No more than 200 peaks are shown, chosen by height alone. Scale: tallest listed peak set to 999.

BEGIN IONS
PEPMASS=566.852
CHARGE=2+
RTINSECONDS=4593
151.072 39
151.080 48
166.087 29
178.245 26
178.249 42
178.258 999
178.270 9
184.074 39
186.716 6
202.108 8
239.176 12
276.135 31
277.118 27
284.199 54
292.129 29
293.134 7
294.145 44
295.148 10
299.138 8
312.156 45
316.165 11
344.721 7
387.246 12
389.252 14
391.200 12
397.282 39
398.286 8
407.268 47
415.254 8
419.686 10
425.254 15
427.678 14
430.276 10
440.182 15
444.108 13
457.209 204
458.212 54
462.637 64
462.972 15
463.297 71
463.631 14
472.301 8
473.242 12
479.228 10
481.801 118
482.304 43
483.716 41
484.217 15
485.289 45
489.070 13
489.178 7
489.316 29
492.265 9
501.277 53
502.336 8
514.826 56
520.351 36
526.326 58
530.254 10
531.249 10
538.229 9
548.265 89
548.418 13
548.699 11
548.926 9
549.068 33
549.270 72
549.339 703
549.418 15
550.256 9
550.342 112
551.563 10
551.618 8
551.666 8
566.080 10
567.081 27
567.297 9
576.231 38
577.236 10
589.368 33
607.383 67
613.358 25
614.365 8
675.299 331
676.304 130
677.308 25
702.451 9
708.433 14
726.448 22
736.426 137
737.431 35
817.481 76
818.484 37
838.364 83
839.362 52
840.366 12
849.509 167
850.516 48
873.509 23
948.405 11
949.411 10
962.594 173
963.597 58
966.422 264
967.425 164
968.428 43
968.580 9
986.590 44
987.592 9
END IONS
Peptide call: AVILESIFLK
Conf.: 0.99
Modified residues: none
Theoretical neutral mass: 1131.6903 Da
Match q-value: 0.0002
Protein match: Tyrosine-protein kinase BTK (BTK, Q06187)
Protein positions: 3-12
Observed mass: 1131.689 Da
Ion assignments:
b3+	284.199
b4+	397.282
b4+ iso1	398.286
y3+	407.268
y8++	481.801
y8++ iso1	482.304
y4+	520.351
b5+	526.326
y5-H2O+	589.368
y5+	607.383
b6+	613.358
b6+ iso1	614.365
b7-H2O+	708.433
b7+	726.448
y6+	736.426
y6+ iso1	737.431
y7+	849.509
y7+ iso1	850.516
b8+	873.509
y8+	962.594
y8+ iso1	963.597
b9-H2O+	968.580
b9+	986.590
b9+ iso1	987.592
Probably mixed in: SPEDFVYQF [z=2] - y1+ 166.087, y2+ 294.145, y3+ 457.209, b5+ 576.231, b6+ 675.299, b7+ 838.364, b8+ 966.422

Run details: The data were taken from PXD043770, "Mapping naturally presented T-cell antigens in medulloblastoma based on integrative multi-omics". Biological source: Homo sapiens. Protease: none. Mass spectrometer: Orbitrap Fusion Lumos. Fragmentation method: CID.